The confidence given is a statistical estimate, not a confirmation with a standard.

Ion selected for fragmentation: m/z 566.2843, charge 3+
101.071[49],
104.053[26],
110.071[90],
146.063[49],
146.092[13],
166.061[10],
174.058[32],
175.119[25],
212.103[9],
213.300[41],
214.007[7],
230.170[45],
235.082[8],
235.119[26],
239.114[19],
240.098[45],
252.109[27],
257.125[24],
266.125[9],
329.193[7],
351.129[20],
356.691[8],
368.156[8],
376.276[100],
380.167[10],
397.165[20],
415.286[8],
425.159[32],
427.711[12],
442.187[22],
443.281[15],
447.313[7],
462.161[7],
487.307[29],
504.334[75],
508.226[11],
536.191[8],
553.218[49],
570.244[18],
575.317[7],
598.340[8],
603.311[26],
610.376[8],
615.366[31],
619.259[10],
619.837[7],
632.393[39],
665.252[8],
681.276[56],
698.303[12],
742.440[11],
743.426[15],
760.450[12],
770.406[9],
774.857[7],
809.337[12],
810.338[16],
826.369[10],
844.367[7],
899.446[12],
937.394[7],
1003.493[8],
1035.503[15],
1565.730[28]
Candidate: (+42.01)-MNHQQQQQQQK(+229.16)
P(correct): 0.99
Lower-ranked matches: -
Mods: acetylation on the N-terminus and a TMT 6/10/11-plex tag on K11 | Precursor mass error: -0.2 ppm | Matched intensity: 62% | Bond coverage: 9 of 10 | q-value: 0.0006 | Order taken from the database: N2-H3
Identified fragments: 376.28 is y1+; 110.07 is immonium H; 504.33 is y2+; 681.28 is b5+; 101.07 is immonium Q; 146.06 is a1+; 553.22 is b4+; 230.17 is whole tag; 632.39 is y3+; 174.06 is b1+; 425.16 is b3+; 615.37 is y3-NH3+; 487.31 is y2-NH3+; 252.11 is internal NH; 104.05 is immonium M; 257.13 is internal QQ; 397.17 is a3+; 743.43 is y4-NH3+; 809.34 is b6+; 760.45 is y4+; 742.44 is y4-H2O+; 508.23 is internal NHQQ; 380.17 is internal NHQ; 266.13 is internal HQ; 536.19 is b4-NH3+; 937.39 is b7+

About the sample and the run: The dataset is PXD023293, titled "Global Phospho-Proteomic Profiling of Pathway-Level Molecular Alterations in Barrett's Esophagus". The specimen is from Homo sapiens. Sample details: material: esophageal biopsy; multiplexed: Barrett's esophagus, paired adjacent normal and non-Barrett's control biopsies. Proteins were proteolysed with trypsin. Mass spectrometer: Q Exactive HF-X. The software merged each recognised isotope cluster into one peak at charge 1.